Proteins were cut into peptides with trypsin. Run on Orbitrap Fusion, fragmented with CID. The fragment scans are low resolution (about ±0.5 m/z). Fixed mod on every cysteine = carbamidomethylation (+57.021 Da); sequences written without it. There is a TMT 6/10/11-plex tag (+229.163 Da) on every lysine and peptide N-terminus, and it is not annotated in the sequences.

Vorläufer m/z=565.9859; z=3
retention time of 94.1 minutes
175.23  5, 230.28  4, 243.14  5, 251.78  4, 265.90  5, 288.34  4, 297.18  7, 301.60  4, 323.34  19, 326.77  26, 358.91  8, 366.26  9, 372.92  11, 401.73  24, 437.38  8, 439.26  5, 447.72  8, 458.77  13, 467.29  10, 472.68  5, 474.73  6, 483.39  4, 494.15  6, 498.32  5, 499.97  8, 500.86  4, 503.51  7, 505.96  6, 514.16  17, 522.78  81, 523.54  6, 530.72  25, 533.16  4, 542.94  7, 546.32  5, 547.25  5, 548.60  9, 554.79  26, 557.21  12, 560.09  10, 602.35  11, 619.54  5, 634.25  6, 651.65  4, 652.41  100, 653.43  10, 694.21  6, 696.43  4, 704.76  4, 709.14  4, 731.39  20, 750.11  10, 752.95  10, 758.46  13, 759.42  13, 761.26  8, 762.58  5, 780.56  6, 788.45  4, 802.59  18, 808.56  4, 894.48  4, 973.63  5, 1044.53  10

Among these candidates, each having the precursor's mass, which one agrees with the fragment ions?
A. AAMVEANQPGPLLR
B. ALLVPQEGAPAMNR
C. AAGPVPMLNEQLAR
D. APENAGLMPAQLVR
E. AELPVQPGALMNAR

Selected: A, AAMVEANQPGPLLR. In terms of matched b and y ions, the counts are 16 for A, 4 for B, 4 for C, 2 for D and 5 for E.

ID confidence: very strong
Labelled peaks: 175.23 = y1, 288.34 = y2, 326.77 = y6(2+), 366.26 = b5(2+), 401.73 = b6(2+), 447.72 = y8(2+), 458.77 = b7(2+), 483.39 = y9(2+), 498.32 = y4, 522.78 = b8(2+), 560.09 = prec-H2O(3+), 602.35 = b4, 652.41 = y6, 653.43 = y6 13C, 731.39 = b5, 761.26 = b13(2+), 780.56 = y7, 894.48 = y8, 1044.53 = b8